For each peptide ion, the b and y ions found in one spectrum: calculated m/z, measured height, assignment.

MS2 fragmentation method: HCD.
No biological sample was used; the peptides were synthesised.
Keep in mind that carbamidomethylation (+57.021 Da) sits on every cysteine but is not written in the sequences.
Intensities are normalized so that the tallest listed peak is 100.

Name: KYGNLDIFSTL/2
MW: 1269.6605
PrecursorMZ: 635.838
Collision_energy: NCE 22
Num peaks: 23
132.10 28 y1
233.15 100 y2
292.17 3 b2
320.18 38 y3
346.17 1 b6++
349.19 1 b3
402.72 4 b7++
463.23 5 b4
467.25 25 y4
476.25 11 b8++
519.77 9 b9++
570.29 14 b10++
576.31 17 b5
580.33 5 y5
691.34 15 b6
695.36 5 y6
804.43 61 b7
808.45 2 y7
922.49 1 y8
951.49 75 b8
979.51 1 y9
1038.53 64 b9
1139.57 30 b10

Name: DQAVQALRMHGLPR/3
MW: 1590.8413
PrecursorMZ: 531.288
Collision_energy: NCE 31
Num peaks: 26
175.12 2 y1
244.09 34 b2
272.17 2 y2
290.17 1 y5++
315.13 20 b3
385.26 1 y3
414.20 2 b4
433.74 4 y7++
441.74 1 b8++
442.28 4 y4
490.28 7 y8++
525.80 20 y9++
542.26 1 b5
575.79 1 b10++
579.34 2 y5
589.83 63 y10++
604.30 1 b11++
613.29 1 b6
639.37 52 y11++
660.85 1 b12++
674.89 100 y12++
709.37 1 b13++
710.38 2 y6
738.91 1 y13++
882.48 1 b8
1013.52 1 b9

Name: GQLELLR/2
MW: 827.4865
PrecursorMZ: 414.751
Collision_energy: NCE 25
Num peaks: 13
175.12 9 y1
186.09 57 b2
265.67 1 y4++
288.20 10 y2
299.17 5 b3
322.21 3 y5++
386.24 1 y6++
401.29 25 y3
428.21 1 b4
530.33 50 y4
541.30 1 b5
643.41 100 y5
654.38 1 b6

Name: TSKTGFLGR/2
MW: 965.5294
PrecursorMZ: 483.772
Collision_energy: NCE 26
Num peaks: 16
175.12 2 y1
189.09 9 b2
232.14 4 y2
317.18 10 b3
345.22 5 y3
389.73 58 y7++
418.23 12 b4
433.25 24 y8++
492.29 7 y4
549.31 45 y5
622.32 1 b6
650.36 100 y6
735.40 1 b7
778.46 20 y7
792.43 1 b8
865.49 2 y8

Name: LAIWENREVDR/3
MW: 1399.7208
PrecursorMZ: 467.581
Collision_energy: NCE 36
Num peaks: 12
175.12 78 y1
185.13 35 b2
290.15 5 y2
298.21 1 b3
337.68 2 y5++
389.21 10 y3
394.70 40 y6++
459.23 22 y7++
518.26 10 y4
552.27 100 y8++
608.81 73 y9++
644.33 68 y10++

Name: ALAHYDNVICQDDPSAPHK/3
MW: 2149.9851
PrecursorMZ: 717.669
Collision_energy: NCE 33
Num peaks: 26
147.11 7 y1
185.13 3 b2
284.17 8 y2
318.68 12 y6++
376.19 1 y7++
381.22 52 y3
393.18 2 b7++
393.22 8 b4
442.72 4 b8++
452.26 8 y4
497.73 1 y9++
539.29 7 y5
556.29 9 b5
577.75 8 y10++
636.35 82 y6
671.31 10 b6
751.37 16 y7
785.36 55 b7
866.40 25 y8
884.43 100 b8
994.46 12 y9
997.51 28 b9
1154.49 30 y10
1157.54 3 b10
1267.57 4 y11
1515.65 1 b13

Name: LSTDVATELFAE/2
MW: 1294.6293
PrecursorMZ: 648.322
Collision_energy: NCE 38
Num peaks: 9
148.06 100 y1
201.12 12 b2
219.10 71 y2
366.17 6 y3
417.20 12 b4
516.27 6 b5
587.30 6 b6
817.39 14 b8
930.48 4 b9

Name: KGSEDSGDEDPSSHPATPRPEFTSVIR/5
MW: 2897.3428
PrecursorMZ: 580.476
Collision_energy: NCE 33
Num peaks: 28
175.12 17 y1
186.12 5 b2
273.16 2 b3
288.20 1 y2
402.20 8 b4
474.30 3 y4
490.94 8 y13+++
517.23 19 b5
536.63 8 y14+++
565.64 4 y15+++
594.65 12 y16+++
601.34 7 y10++
604.26 7 b6
627.00 87 y17+++
651.86 8 y11++
661.28 14 b7
665.34 14 y18+++
687.38 11 y12++
708.36 6 y19+++
735.91 100 y13++
776.31 26 b8
804.44 10 y14++
847.95 7 y15++
891.47 10 y16++
905.35 6 b9
939.99 3 y17++
948.51 4 y8
1020.38 4 b10

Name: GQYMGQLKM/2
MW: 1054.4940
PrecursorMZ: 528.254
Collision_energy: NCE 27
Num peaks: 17
150.06 10 y1
186.09 77 b2
278.15 20 y2
349.15 26 b3
354.18 1 y6++
391.24 8 y3
435.71 7 y7++
453.73 1 b8++
480.19 6 b4
499.74 1 y8++
537.21 1 b5
576.32 43 y5
665.27 2 b6
707.36 46 y6
778.36 7 b7
870.42 100 y7
906.45 2 b8

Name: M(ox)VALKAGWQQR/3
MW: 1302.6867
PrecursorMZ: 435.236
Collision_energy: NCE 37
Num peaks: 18
175.12 27 y1
247.11 7 b2
280.17 3 b5++
303.18 18 y2
309.16 2 y4++
318.15 5 b3
431.23 33 b4
431.24 33 y3
437.24 15 b8++
437.24 15 y7++
493.78 2 y8++
529.30 2 y9++
617.32 15 y4
674.34 68 y5
745.37 100 y6
873.47 21 b8
873.47 21 y7
986.55 4 y8